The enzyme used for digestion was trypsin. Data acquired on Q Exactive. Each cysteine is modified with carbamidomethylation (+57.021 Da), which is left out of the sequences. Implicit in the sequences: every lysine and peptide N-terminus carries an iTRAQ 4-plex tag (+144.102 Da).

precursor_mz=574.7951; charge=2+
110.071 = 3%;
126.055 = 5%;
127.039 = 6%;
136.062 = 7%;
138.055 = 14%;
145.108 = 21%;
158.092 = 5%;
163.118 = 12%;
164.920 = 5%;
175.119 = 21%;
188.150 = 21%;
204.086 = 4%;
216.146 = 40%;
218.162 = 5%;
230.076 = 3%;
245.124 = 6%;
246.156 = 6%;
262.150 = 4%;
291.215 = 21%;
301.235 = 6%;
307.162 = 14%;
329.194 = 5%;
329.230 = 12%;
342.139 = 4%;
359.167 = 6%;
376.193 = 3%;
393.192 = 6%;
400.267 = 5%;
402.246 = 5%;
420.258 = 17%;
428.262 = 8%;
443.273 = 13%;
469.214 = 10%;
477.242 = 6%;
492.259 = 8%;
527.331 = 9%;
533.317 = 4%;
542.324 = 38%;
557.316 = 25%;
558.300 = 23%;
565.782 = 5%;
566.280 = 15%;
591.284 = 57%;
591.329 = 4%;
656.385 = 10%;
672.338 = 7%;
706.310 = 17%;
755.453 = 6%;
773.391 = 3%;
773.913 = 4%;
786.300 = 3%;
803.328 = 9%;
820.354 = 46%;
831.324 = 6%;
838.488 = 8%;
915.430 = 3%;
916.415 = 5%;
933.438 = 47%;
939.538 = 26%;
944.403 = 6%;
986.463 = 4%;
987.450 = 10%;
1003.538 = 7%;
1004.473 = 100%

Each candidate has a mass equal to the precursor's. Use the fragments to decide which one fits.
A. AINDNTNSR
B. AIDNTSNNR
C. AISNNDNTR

The answer is AINDNTNSR, option A.

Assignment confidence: high, 90%
Explained peaks: 591.284 [y5+], 933.438 [y8+], 820.354 [y7+], 216.146 [b1+], 558.300 [b4+], 175.119 [y1+], 188.150 [a1+], 145.108 [whole tag], 706.310 [y6+], 566.280 [precursor-NH3++], 443.273 [b3+], 329.230 [b2+], 803.328 [y7-NH3+], 672.338 [b5+], 301.235 [a2+], 245.124 [y2-NH3+], 359.167 [y3-NH3+], 477.242 [y4+], 565.782 [precursor-H2O++], 916.415 [y8-NH3+], 158.092 [y1-NH3+], 262.150 [y2+], 230.076 [ND internal], 915.430 [y8-H2O+], 376.193 [y3+], 773.391 [b6+]